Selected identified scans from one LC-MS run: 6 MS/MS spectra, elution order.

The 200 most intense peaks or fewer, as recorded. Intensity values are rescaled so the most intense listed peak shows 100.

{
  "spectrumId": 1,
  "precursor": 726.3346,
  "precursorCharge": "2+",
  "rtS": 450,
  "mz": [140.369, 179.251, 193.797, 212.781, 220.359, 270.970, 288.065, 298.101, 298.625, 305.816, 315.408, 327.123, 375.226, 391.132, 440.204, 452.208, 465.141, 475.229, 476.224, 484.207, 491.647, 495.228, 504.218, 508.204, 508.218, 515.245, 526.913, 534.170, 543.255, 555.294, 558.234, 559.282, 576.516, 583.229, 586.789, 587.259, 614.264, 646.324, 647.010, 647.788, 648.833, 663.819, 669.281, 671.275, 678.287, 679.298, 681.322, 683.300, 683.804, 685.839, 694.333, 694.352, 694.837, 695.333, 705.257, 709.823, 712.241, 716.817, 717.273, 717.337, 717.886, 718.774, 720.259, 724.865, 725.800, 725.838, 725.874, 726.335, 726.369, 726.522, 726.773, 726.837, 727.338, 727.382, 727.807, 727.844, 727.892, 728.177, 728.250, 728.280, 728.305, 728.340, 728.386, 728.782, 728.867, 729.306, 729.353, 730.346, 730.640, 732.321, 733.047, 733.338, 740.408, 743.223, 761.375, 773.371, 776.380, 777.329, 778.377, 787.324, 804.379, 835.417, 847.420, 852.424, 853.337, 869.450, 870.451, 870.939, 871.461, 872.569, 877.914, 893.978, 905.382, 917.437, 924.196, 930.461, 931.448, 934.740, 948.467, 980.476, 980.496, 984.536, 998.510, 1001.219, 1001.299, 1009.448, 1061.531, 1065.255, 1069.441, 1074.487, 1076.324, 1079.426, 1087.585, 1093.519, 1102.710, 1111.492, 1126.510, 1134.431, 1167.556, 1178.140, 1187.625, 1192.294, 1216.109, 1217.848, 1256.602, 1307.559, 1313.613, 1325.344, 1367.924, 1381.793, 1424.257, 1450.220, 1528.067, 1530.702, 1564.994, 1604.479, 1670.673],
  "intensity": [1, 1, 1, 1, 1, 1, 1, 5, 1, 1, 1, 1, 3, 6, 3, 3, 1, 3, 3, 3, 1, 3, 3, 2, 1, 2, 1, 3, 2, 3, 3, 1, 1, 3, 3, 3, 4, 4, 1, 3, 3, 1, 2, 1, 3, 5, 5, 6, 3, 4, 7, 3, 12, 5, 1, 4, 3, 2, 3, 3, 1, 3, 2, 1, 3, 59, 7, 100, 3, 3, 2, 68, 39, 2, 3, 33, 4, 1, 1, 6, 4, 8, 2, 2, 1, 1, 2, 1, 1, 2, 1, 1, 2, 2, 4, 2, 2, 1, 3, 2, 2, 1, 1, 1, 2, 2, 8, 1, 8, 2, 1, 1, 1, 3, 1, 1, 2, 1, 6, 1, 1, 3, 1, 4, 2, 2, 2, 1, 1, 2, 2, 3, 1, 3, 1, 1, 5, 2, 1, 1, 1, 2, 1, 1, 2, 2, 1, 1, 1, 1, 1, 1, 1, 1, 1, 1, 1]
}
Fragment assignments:
- 776.38: y_6
- 847.42: y_7
- 948.47: y_8
- 1061.53: y_9
- 391.13: b_3
- 504.22: b_4
- 930.46: y_8-18
- 931.45: y_8-17
- 586.79: y_10-17^2+
- 587.26: b_5-18
- 787.32: b_7-17
- 717.34: p-18^2+
Call: M[Oxidation]DQITAQKEEDK
Estimated confidence: very likely, 90%
PTMs: oxidation on M1

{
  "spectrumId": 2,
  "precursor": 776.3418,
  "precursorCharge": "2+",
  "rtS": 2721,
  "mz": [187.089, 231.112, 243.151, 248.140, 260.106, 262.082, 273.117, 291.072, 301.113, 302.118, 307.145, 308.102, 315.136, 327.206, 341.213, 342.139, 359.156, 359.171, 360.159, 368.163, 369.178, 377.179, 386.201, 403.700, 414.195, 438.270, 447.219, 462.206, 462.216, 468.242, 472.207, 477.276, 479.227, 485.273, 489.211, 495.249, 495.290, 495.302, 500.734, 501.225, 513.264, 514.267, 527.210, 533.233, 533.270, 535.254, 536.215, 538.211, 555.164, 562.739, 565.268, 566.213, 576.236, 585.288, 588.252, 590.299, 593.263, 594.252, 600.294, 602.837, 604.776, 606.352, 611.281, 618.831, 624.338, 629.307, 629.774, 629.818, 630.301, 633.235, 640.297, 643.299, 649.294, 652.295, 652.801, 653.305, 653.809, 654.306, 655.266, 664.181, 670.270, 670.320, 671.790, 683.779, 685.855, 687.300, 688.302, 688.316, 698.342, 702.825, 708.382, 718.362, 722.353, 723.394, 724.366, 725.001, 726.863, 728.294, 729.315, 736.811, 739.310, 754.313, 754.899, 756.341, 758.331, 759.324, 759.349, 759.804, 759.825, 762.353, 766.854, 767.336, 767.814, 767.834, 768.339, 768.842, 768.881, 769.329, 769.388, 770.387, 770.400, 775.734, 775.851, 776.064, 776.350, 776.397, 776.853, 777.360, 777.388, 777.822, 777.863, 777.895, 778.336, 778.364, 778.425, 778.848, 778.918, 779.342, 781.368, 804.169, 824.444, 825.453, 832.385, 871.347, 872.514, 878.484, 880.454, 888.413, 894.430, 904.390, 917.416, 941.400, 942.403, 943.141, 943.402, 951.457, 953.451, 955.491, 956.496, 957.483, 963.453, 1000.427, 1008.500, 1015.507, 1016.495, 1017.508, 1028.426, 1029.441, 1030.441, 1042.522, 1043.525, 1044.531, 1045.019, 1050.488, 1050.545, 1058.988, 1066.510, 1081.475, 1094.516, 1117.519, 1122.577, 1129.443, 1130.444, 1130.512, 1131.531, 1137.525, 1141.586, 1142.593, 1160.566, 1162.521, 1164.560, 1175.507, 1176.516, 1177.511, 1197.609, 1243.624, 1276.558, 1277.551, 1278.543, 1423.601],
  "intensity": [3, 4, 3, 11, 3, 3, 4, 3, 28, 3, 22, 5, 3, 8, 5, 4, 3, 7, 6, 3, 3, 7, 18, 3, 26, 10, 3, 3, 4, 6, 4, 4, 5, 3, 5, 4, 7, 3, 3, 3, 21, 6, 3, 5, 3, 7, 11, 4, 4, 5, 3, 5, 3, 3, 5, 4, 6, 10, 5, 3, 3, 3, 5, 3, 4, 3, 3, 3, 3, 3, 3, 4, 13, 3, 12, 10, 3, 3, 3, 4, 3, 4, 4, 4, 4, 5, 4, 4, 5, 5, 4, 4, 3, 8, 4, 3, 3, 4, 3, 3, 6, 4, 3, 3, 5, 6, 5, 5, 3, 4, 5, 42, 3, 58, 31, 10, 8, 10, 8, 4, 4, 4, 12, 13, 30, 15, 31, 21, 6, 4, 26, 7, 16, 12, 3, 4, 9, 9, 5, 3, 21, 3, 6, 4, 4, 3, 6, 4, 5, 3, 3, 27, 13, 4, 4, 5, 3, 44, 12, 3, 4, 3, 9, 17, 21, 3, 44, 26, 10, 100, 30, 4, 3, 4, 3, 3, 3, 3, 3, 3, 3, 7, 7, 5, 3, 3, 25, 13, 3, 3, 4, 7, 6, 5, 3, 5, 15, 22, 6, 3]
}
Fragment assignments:
- 307.15: y_2
- 535.25: y_4
- 649.29: y_5
- 778.34: y_6
- 941.40: y_7
- 1028.43: y_8
- 1175.51: y_9
- 588.25: y_9^2+
- 1276.56: y_10
- 1423.60: y_11
- 377.18: b_3
- 611.28: b_5
- 462.21: y_7-18^2+
- 629.77: y_10-18^2+
- 359.17: b_3-18
- 360.16: b_3-17
- 593.26: b_5-18
- 594.25: b_5-17
- 756.34: b_6-18
- 1129.44: b_9-17
- 248.14: a_2
- 767.34: p-18^2+
- 767.83: p-17^2+
- 527.21: int. FSYE
- 768.34: p-17^2+ 13C
- 768.84: p-17^2+ 13C2
- 942.40: y_7 13C
- 943.40: y_7 13C2
- 1130.44: b_9-17 13C
- 1176.52: y_9 13C
- 1177.51: y_9 13C2
- 1277.55: y_10 13C
- 1278.54: y_10 13C2
Call: QFTFSYENEVC[Carbamidomethyl]K
Estimated confidence: near certain, 99%
PTMs: carbamidomethylation on C11

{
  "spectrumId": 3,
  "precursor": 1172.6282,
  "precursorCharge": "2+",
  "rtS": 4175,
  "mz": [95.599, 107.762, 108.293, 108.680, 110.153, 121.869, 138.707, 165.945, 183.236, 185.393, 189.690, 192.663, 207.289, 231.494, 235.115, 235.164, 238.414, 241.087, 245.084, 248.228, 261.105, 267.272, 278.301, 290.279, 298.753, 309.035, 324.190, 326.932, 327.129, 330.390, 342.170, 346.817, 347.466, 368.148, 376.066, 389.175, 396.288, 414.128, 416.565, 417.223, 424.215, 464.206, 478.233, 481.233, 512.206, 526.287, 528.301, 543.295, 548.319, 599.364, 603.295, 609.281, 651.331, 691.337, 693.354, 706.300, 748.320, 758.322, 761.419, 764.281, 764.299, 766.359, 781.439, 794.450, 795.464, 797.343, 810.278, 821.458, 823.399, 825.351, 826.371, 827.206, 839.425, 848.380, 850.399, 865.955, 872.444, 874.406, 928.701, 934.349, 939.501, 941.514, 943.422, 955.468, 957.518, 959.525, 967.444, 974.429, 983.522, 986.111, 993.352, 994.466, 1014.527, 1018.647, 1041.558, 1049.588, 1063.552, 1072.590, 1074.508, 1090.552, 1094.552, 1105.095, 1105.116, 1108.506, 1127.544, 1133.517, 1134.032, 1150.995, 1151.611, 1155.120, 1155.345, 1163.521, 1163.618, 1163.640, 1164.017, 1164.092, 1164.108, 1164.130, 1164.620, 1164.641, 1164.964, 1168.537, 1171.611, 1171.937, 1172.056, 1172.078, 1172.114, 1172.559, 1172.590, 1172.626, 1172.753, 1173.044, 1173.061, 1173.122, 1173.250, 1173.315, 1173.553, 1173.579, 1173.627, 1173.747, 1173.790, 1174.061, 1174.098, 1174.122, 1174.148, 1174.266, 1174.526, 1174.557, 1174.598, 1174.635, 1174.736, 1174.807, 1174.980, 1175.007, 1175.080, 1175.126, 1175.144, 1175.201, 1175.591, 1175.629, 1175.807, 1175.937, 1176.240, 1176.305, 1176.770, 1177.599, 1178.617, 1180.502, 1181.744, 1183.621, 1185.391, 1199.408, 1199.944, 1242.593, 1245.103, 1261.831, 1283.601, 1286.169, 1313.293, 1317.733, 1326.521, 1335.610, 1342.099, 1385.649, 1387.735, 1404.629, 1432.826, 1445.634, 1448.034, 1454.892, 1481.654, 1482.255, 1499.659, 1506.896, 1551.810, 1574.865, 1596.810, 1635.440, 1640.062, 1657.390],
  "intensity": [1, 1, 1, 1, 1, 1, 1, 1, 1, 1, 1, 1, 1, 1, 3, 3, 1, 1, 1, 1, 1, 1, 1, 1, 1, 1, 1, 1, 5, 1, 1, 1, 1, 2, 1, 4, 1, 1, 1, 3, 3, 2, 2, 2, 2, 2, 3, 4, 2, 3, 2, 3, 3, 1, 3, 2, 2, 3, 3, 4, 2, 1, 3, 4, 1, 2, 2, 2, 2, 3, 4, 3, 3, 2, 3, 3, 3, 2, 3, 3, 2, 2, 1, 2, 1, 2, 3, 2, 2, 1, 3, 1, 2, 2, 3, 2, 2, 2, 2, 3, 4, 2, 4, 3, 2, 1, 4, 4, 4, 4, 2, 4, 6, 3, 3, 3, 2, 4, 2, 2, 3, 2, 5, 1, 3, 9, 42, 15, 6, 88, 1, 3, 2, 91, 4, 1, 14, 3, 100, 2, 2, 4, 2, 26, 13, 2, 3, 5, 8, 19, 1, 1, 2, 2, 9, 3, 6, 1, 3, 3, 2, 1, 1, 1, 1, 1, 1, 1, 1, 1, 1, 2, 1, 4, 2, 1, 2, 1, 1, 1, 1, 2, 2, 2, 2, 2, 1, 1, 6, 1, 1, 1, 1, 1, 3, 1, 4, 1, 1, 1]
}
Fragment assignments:
- 821.46: y_7
- 1387.74: y_13
- 235.12: b_2
- 548.32: b_5
- 794.45: b_7
- 957.52: b_8
- 1014.53: b_9
- 478.23: y_4-17
- 691.34: y_6-17
- 417.22: b_4-18
- 939.50: b_8-18
- 1090.55: b_20-18^2+
- 1163.62: p-18^2+
- 1164.09: p-17^2+
- 1172.63: p^2+
Call: HPTVLFVYGGPQVQLVNNSFK
Estimated confidence: very likely, 90%
PTMs: none

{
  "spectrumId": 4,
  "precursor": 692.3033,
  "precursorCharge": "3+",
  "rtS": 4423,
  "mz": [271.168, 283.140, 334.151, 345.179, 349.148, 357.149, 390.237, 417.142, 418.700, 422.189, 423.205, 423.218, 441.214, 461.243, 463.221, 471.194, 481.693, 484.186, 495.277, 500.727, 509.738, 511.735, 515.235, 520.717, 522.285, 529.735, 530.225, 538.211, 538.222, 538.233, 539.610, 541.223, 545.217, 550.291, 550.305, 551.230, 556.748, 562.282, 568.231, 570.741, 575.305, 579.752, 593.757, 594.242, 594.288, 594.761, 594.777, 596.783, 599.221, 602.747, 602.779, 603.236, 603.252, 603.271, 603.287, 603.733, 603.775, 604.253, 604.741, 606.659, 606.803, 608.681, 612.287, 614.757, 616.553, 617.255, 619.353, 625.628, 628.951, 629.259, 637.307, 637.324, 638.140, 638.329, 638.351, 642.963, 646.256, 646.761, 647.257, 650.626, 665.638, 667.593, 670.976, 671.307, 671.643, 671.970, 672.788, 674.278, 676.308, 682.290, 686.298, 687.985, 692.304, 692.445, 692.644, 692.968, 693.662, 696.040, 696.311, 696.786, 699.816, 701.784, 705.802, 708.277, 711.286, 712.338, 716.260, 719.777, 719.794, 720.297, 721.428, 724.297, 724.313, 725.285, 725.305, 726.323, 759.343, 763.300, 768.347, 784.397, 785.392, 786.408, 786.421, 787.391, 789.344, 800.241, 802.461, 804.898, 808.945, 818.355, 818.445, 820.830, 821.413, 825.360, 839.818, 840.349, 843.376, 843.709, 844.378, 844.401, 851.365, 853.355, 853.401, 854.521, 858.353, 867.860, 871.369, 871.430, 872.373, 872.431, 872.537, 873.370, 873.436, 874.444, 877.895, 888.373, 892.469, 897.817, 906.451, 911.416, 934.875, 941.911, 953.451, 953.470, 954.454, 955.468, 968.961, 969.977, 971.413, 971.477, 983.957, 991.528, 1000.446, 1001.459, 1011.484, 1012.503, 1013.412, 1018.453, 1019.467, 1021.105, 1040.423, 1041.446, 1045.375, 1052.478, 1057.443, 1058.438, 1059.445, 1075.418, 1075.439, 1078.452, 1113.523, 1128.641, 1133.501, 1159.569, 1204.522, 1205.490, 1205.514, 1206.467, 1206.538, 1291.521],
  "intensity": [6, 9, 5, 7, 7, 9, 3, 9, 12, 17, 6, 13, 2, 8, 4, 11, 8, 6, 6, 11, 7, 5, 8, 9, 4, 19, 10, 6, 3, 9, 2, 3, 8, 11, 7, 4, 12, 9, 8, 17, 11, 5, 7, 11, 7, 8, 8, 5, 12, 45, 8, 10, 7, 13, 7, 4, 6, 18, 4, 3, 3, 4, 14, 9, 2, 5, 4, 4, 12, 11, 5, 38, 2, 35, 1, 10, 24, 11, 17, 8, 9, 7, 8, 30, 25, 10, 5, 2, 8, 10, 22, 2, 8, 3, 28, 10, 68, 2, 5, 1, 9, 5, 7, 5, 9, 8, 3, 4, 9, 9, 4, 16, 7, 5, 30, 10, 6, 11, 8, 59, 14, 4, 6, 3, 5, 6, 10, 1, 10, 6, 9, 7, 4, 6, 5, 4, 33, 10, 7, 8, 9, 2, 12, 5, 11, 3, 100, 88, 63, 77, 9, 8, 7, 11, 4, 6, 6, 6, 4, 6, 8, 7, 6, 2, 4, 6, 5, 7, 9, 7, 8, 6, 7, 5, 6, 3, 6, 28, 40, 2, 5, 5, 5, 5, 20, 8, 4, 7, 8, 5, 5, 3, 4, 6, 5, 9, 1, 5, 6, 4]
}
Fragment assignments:
- 550.31: y_4
- 637.32: y_5
- 784.40: y_6
- 871.43: y_7
- 1018.45: y_8
- 509.74: y_8^2+
- 1204.52: y_9
- 602.78: y_9^2+
- 676.31: y_10^2+
- 423.21: b_3
- 538.23: b_4
- 724.30: b_6
- 871.37: b_7
- 1057.44: b_8
- 602.75: b_9^2+
- 1291.52: b_10
- 646.26: b_10^2+
- 719.79: b_11^2+
- 763.30: b_12^2+
- 820.83: b_13^2+
- 853.40: y_7-18
- 1000.45: y_8-18
- 500.73: y_8-18^2+
- 593.76: y_9-18^2+
- 818.36: y_13-17^2+
- 853.36: b_7-18
- 1040.42: b_8-17
- 520.72: b_8-17^2+
- 594.24: b_9-17^2+
- 711.29: b_11-17^2+
- 941.91: b_15-18^2+
- 843.38: a_7
- 670.98: p-64^3+
- 686.30: p-18^3+
- 692.30: p^3+
- 334.15: int. FW
- 603.25: b_9^2+ 13C
- 646.76: b_10^2+ 13C
- 647.26: b_10^2+ 13C2
- 720.30: b_11^2+ 13C
- 844.38: a_7 13C
- 872.37: b_7 13C
- 872.43: y_7 13C
- 873.37: b_7 13C2
- 873.44: y_7 13C2
- 1058.44: b_8 13C
- 1059.45: b_8 13C2
Call: RHEDGEFWM[Oxidation]SFSDFLR
Estimated confidence: near certain, 99%
PTMs: oxidation on M9

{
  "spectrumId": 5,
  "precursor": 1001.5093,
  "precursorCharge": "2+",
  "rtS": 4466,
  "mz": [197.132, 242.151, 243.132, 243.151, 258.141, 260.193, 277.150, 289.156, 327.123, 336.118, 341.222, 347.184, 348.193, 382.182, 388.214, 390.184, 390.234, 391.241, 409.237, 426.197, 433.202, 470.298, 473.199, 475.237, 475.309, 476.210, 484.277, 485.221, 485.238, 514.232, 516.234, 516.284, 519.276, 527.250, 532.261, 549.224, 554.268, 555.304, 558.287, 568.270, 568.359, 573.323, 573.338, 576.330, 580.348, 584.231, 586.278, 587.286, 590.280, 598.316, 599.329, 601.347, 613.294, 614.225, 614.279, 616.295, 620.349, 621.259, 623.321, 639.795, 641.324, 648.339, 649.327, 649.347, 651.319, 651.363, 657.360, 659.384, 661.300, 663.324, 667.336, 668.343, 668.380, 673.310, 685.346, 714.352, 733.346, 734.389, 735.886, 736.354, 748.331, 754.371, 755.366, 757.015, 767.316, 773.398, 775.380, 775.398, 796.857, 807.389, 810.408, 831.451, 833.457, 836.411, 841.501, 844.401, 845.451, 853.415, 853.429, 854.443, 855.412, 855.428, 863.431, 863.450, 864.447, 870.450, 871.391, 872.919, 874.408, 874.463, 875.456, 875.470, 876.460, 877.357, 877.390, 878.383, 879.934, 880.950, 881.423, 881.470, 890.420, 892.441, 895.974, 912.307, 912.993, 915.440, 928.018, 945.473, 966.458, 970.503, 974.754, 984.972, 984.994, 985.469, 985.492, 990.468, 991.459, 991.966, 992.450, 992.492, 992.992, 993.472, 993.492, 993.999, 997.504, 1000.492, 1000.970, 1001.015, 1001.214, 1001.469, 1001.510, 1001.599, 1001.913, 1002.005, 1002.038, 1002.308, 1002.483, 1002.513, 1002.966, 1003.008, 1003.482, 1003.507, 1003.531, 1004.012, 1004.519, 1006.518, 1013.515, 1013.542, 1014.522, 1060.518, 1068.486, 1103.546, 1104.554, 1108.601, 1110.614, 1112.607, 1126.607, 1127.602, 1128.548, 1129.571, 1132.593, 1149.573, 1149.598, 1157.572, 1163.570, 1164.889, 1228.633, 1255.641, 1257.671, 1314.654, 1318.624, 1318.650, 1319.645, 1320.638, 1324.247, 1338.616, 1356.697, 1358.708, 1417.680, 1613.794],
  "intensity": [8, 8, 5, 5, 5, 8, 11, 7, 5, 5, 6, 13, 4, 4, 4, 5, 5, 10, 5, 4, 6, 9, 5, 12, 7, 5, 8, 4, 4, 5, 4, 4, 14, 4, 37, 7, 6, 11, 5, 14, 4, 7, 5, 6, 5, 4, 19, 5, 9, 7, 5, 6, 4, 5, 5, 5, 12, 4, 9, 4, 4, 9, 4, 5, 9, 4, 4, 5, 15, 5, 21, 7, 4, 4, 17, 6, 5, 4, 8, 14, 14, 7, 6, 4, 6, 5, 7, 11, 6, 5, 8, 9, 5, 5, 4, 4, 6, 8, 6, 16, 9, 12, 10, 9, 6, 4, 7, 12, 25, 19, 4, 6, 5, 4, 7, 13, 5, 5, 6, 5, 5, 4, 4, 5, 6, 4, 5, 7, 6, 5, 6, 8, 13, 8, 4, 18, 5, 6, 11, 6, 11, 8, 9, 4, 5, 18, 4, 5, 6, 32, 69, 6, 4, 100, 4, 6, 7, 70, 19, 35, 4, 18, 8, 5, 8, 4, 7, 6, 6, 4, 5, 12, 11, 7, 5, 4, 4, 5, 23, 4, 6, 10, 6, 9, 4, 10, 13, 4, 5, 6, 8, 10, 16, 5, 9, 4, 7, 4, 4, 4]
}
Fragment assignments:
- 347.18: y_3
- 853.43: y_7
- 1128.55: y_9
- 863.43: y_14^2+
- 277.15: b_2
- 390.23: b_3
- 519.28: b_4
- 775.40: b_6
- 874.46: b_7
- 1149.60: b_9
- 258.14: y_2-18
- 836.41: y_7-17
- 854.44: y_14-18^2+
- 992.49: p-18^2+
- 992.99: p-17^2+
- 1001.51: p^2+
- 875.47: b_7 13C
- 993.49: p-17^2+ 13C
- 994.00: p-17^2+ 13C2
- 1002.01: p^2+ 13C
Call: LYLEQQVQFYETIAEK
Estimated confidence: very likely, 90%
PTMs: none

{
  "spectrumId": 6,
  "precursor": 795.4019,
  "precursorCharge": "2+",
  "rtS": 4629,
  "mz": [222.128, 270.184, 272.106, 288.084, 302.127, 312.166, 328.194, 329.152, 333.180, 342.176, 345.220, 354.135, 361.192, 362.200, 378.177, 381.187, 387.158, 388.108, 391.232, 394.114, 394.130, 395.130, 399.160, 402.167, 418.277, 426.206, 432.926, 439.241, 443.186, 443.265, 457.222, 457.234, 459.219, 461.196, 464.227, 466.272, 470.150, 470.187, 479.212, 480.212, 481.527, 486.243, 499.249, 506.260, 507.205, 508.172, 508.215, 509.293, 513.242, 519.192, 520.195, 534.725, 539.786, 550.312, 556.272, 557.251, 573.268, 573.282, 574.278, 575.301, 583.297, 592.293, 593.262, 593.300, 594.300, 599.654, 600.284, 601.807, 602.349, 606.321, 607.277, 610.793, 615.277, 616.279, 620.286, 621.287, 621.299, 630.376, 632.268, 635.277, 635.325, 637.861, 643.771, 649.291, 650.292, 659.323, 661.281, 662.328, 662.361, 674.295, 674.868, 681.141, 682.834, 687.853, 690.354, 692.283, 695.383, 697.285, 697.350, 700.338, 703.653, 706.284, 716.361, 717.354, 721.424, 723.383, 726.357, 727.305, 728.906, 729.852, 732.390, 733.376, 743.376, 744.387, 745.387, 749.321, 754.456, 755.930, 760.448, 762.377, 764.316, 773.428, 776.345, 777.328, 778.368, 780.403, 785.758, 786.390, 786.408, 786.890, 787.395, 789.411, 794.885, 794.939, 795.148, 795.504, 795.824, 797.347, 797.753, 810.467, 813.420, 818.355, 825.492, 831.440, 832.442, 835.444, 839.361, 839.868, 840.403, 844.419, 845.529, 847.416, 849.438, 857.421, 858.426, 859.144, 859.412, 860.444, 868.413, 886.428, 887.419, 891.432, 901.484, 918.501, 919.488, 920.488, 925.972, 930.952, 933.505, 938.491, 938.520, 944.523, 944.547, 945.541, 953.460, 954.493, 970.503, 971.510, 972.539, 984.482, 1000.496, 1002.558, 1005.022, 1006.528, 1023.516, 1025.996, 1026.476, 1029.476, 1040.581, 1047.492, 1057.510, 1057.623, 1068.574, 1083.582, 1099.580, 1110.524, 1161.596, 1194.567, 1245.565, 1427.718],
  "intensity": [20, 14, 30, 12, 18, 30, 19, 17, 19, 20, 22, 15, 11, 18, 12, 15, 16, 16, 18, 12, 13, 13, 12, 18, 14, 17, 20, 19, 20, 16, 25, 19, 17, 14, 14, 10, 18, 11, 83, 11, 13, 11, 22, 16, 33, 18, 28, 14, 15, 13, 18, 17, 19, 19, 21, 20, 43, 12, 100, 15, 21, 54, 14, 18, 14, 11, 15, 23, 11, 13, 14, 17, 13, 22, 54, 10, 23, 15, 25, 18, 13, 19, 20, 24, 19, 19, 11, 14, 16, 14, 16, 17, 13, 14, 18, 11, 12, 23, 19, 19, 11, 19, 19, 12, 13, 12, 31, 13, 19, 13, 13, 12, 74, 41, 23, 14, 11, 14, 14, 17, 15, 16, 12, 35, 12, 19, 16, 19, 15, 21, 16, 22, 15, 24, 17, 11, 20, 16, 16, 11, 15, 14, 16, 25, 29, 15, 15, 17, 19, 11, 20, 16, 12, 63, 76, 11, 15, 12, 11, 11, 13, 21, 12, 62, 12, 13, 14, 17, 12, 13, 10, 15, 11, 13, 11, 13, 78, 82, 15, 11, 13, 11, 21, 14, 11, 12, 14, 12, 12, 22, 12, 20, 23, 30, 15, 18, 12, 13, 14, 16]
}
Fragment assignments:
- 361.19: y_2
- 573.27: y_4
- 743.38: y_6
- 857.42: y_7
- 970.50: y_8
- 1083.58: y_9
- 394.11: b_3
- 507.21: b_4
- 620.29: b_5
- 733.38: b_6
- 847.42: b_7
- 726.36: y_6-17
- 840.40: y_7-17
- 886.43: b_8-18
- 887.42: b_8-17
- 1000.50: b_9-17
- 479.21: a_4
- 592.29: a_5
- 786.39: p-18^2+
- 786.89: p-17^2+
- 480.21: a_4 13C
- 593.30: a_5 13C
- 594.30: a_5 13C2
- 621.29: b_5 13C
- 787.40: p-17^2+ 13C
- 971.51: y_8 13C
Call: YDDILINGLPDWR
Estimated confidence: very likely, 90%
PTMs: none

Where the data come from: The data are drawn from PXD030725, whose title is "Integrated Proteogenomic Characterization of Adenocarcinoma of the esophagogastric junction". The sample comes from Homo sapiens. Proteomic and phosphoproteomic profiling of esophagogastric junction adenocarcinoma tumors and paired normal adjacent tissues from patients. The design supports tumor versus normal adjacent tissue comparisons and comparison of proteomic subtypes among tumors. Experimental condition: material: esophagogastric junction tissue. Peptides were generated by digestion with trypsin. Instrument of acquisition: autoflex.